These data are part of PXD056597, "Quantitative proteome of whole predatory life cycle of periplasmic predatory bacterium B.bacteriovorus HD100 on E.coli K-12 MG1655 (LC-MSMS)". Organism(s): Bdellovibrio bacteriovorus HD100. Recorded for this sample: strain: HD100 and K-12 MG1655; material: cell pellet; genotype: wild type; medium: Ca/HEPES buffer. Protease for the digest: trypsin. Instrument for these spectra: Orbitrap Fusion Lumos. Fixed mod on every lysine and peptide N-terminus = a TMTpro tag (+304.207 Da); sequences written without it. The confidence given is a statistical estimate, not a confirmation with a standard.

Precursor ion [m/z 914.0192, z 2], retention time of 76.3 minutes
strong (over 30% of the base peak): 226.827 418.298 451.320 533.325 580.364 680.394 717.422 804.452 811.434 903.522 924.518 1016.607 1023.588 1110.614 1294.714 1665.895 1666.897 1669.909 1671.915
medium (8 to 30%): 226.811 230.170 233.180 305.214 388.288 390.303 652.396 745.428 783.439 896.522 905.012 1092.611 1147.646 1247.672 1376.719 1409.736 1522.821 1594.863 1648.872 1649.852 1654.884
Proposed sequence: LDFMIVSHEK (99%)
Modifications: only the fixed ones; Elemental formula: C71[13C]14H137N15[15N]4O22S; Calculated monoisotopic mass: 1826.0257 Da; Mass error: -1.0 ppm; Bond coverage: 9 of 9; Observed mass: 1826.024 Da
Fragment annotation:
305.214 → cleaved tag
390.303 → a1
418.298 → b1
451.320 → y1
533.325 → b2
580.364 → y2
652.396 → a3
680.394 → b3
717.422 → y3
783.439 → a4
804.452 → y4
811.434 → b4
896.522 → a5
903.522 → y5
905.012 → parent-H2O^2+
924.518 → b5
1016.607 → y6
1023.588 → b6
1092.611 → b7-H2O
1110.614 → b7
1147.646 → y7
1247.672 → b8
1294.714 → y8
1376.719 → b9
1409.736 → y9